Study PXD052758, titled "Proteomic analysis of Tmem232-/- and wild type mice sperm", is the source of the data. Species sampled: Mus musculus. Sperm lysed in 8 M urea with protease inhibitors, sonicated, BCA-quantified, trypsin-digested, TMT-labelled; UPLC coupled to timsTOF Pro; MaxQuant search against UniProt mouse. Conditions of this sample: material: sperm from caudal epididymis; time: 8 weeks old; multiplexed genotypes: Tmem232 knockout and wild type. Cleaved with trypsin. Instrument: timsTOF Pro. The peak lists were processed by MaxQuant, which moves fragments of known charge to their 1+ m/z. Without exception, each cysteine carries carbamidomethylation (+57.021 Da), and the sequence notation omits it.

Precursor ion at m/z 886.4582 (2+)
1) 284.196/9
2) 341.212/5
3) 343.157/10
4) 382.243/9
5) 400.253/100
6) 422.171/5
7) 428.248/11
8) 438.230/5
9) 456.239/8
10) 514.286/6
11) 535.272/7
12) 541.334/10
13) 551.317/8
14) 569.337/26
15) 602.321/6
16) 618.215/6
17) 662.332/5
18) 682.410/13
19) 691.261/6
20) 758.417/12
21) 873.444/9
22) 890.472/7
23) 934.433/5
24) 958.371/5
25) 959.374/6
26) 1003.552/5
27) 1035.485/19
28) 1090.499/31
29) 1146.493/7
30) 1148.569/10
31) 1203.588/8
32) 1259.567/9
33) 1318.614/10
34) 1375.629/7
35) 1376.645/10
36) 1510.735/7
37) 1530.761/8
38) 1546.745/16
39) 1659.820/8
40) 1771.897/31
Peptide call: LDNILLFQNYEFDK
Reliability: fairly high
Mods: none
Share of listed intensity explained: 28%
Cleavages seen: 5 of 13
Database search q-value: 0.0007
Organism: Mus musculus
Interpreted peaks: 1090.499: y8, 569.337: b5, 682.410: b6, 428.248: a4, 541.334: a5, 343.157: b3, 456.239: b4, 1203.588: y9, 551.317: b5-H2O, 1510.735: b12, 438.230: b4-H2O